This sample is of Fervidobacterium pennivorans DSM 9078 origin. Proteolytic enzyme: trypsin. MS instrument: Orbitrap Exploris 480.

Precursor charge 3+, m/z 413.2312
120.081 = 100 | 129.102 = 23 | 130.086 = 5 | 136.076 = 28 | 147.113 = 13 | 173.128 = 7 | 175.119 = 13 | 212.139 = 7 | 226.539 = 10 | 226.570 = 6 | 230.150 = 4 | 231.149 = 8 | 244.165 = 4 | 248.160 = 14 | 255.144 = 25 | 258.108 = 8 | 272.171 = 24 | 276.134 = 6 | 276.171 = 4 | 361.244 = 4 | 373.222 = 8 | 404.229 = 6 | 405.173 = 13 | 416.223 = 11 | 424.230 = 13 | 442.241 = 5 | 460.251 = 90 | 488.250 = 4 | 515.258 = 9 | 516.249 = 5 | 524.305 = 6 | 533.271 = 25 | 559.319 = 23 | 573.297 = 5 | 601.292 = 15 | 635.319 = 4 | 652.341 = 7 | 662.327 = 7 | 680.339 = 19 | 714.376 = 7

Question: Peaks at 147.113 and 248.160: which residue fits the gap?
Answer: The gap equals 101.047 and corresponds to threonine (T), which has a residue mass of 101.048.

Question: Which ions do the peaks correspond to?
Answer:
147.11 → y1 +K
248.16 → y2 +T
361.24 → y3 +I
524.31 → y4 +Y
601.29 → b5
714.38 → b6 +L
129.10 → y1-H2O
130.09 → y1-NH3
230.15 → y2-H2O
173.13 → a2
573.30 → a5
136.08 → imm(Y)

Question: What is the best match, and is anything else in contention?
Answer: TVRDELYITK
Assignment confidence: 99%
Likely also present: KFQEFVSTPR, 3+, precursor 413.56. Ions: y1 175.12, y2 272.17, b2 276.17, b3 404.23, y4 460.25, b4 533.27, y5 559.32, b5 680.34